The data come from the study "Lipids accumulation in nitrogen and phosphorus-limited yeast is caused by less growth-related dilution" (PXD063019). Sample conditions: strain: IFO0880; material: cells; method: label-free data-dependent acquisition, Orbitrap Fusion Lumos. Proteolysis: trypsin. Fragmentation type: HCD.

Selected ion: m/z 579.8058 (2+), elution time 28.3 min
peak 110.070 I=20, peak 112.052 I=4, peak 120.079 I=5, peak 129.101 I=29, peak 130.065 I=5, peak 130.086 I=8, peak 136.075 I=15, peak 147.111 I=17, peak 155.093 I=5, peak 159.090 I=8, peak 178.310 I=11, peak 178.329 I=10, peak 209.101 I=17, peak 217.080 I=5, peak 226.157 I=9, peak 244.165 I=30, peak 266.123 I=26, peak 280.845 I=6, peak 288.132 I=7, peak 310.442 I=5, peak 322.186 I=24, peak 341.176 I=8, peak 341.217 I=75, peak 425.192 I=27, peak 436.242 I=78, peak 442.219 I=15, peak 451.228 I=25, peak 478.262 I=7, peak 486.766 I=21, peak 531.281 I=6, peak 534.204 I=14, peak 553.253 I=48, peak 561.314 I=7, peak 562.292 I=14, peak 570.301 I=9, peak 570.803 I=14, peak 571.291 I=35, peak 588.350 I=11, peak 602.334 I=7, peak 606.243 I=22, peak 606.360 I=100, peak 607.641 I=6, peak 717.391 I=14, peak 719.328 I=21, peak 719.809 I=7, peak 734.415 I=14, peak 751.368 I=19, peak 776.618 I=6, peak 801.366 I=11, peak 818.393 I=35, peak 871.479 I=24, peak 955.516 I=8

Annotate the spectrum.
147.11: y1 +K
244.17: y2 +P
341.22: y3 +P
606.36: y6 +PPA
734.42: y7 +Q
871.48: y8 +H
436.24: y8²⁺
486.77: y9²⁺ +T
288.13: b2 +WT
425.19: b3 +H
553.25: b4 +Q
818.39: b7 +PPA
129.10: y1-H2O
130.09: y1-NH3
717.39: y7-NH3
801.37: b7-NH3
570.80: prec-H2O²⁺
571.29: prec-NH3²⁺
266.12: internal HQ
110.07: imm. H
159.09: imm. W

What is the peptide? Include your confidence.
WTHQPPAPPK
Match confidence: 0.99

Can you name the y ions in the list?
y1, y2, y3, y6, y7, y8 and y9.